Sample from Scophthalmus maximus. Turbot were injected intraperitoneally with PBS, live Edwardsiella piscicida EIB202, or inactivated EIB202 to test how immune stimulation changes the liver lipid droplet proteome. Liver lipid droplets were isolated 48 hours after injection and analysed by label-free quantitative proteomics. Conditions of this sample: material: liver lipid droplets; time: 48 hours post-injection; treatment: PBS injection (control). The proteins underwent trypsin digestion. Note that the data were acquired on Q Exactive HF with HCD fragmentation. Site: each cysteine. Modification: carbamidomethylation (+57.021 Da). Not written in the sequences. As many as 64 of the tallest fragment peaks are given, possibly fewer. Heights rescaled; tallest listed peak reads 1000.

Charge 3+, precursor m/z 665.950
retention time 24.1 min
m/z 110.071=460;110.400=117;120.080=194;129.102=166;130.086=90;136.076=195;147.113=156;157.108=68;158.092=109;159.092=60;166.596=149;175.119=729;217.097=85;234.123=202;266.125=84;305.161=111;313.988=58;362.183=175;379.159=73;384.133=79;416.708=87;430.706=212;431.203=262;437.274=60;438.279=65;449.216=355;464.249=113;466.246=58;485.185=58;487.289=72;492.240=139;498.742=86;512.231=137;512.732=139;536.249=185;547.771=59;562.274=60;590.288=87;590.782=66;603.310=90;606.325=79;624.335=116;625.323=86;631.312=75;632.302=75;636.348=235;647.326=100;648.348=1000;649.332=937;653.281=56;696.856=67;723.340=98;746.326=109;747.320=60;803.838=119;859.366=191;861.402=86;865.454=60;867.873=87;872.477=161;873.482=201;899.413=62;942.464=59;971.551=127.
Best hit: NFQDGEFCVDHCPSGVK
Certainty: 99%
Calculated mass: 1994.8251 Da
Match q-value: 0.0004
Residues the ladder does not order: N1-F2, G5-E6, F7-V9, D10-H11, P13-V16
Matched peaks:
m/z 110.071: imm H
m/z 120.080: imm F
m/z 129.102: y1-H2O
m/z 130.086: y1-NH3
m/z 147.113: y1
m/z 234.123: a2
m/z 362.183: a3
m/z 487.289: y5
m/z 647.326: y6
m/z 653.281: y11(2+)
m/z 746.326: y13(2+)
m/z 803.838: y14(2+)
m/z 859.366: y15-NH3(2+)
m/z 867.873: y15(2+)
m/z 899.413: y8